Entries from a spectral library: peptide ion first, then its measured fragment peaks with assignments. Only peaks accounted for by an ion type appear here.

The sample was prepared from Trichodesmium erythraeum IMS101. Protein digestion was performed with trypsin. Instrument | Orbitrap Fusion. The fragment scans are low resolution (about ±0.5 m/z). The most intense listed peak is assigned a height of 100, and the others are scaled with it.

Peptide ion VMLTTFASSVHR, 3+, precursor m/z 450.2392
157.07 ... 13 y1-H2O or y2 2+
175.14 ... 51 y1
203.12 ... 79 a2
231.12 ... 31 b2
312.17 ... 15 y2
411.20 ... 17 y3
498.27 ... 30 y4
585.33 ... 99 y5
586.28 ... 32 y5 isotope
656.31 ... 100 y6
657.36 ... 37 y6 isotope
803.41 ... 89 y7
804.39 ... 40 y7 isotope
904.44 ... 50 y8
905.46 ... 27 y8 isotope
1005.50 ... 22 y9
1006.45 ... 15 y9 isotope
Match confidence: 99%

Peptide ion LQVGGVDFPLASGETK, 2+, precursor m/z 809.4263
214.03 ... 21 a2
225.09 ... 26 b2-NH3
242.16 ... 62 b2
341.17 ... 16 b3
521.19 ... 33 y5
592.25 ... 21 y6
679.75 ... 18 y14-H2O 2+
802.34 ... 100 y8
803.32 ... 30 y8 isotope
949.50 ... 32 y9
950.49 ... 19 y9 isotope
1064.44 ... 25 y10
1065.55 ... 18 y10 isotope
1220.59 ... 18 y12
1277.55 ... 22 y13
1278.57 ... 17 y13 isotope
1376.63 ... 20 y14
Match confidence: 99%

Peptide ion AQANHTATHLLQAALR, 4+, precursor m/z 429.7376
175.13 ... 45 y1
200.18 ... 30 b2
271.16 ... 27 b3
288.23 ... 16 y2
359.17 ... 17 y3
367.11 ... 15 b4-H2O
541.30 ... 34 y5-NH3
558.31 ... 89 y5
671.36 ... 100 y6
672.40 ... 52 y6 isotope
784.45 ... 48 y7
785.46 ... 29 y7 isotope
Match confidence: 99%

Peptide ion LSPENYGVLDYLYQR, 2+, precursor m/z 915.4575
157.11 ... 17 y1-H2O
175.12 ... 20 y1
466.27 ... 29 y3
579.27 ... 18 y4
742.38 ... 100 y5
743.35 ... 38 y5 isotope
857.40 ... 66 y6
858.37 ... 45 y6 isotope
970.44 ... 63 y7
1069.46 ... 26 y8
1070.48 ... 34 b10-H2O
1126.61 ... 99 y9
1289.62 ... 27 y10
1290.49 ... 23 y10 isotope
1403.64 ... 39 y11
Match confidence: 99%